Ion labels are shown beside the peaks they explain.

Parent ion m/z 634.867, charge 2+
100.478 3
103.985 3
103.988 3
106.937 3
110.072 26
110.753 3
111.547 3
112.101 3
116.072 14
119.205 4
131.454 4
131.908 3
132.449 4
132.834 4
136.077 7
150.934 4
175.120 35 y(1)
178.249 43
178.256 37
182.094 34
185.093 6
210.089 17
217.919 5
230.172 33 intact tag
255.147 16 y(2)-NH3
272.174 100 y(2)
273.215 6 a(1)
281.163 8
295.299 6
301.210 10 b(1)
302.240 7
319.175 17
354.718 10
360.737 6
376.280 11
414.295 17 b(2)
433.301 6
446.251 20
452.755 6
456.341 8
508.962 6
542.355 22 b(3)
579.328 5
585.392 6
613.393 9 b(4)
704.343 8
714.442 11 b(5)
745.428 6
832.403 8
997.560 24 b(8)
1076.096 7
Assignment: [TMT6plex]-ALQATPADPR (firm)
Calculated mass: 1267.7087 Da | Intensity explained: 42% | Protein's organism: Desulfitobacterium hafniense | Neutral mass: 1267.719 Da

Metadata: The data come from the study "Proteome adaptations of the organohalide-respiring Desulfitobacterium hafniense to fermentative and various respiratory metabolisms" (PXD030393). Organism: Desulfitobacterium hafniense DCB-2. Sample details: strain: DCB-2; material: cells; extract: OFF-Gel peptide fraction; fraction: 04. The enzyme used for digestion was trypsin. The fragmentation method was HCD, and the measurements were made on Orbitrap Fusion Lumos.